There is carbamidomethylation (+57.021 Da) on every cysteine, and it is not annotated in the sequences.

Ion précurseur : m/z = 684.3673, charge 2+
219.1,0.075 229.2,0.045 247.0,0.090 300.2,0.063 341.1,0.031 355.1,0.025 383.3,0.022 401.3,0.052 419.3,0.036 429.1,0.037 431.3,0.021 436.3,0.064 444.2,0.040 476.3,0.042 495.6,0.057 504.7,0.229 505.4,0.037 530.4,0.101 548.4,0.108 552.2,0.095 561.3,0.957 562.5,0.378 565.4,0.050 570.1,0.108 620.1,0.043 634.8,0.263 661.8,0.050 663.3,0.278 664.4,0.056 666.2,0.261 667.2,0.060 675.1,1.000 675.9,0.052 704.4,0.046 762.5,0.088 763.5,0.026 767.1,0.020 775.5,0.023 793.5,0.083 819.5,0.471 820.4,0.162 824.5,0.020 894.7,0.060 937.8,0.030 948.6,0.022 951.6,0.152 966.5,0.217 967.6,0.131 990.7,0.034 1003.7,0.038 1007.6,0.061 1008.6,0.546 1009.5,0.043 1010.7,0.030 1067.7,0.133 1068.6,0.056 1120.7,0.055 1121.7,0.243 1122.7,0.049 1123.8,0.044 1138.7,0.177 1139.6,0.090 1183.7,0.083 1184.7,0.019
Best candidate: VFIGGTDIEK[+8.0142]DR[+10.0083], probability 0.99
Chemical formula: C47[13C]12H96N10[15N]6O20 | Precursor error: -0.8 ppm | Explained intensity: 53% | Backbone bonds with an ion: 10 of 11 | Protein's organism: Staphylococcus aureus | Observed mass: 1366.720 Da
Peak assignments:
675.1 p-18^2
561.3 y10^2
1008.6 y9
634.8 y11^2
1121.7 y10
504.7 y9^2
951.6 y8
548.4 y4-17
1183.7 b11
793.5 y6
219.1 a2
436.3 y3
300.2 y2
894.7 y7
1068.6 b10
565.4 y4
1122.7 y10+i
229.2 b2-18
1009.5 y9+i
476.3 y8^2
419.3 y3-17
990.7 y9-18
1184.7 b11+i

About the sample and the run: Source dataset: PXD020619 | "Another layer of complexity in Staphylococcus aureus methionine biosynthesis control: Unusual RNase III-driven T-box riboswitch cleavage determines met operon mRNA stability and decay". Material from Staphylococcus aureus subsp. aureus str. Newman was analysed. The study examines how a T-box riboswitch and RNase III/RNase J-mediated RNA decay control the methionine biosynthesis operon metICFE-mdh in Staphylococcus aureus. For proteomics, bacteria grown in chemically defined medium without methionine were given methionine and sampled over time, both for label-free protein quantification and for protein half-life determination by a SILAC-style heavy/light arginine and lysine medium switch. Conditions of this sample: strain: Newman; material: cells; medium: chemically defined medium without methionine; treatment: methionine addition after methionine deprivation; dose: 10 mM methionine. Enzyme used for proteolysis: trypsin. MS2 resolution: low (0.5 m/z tolerance).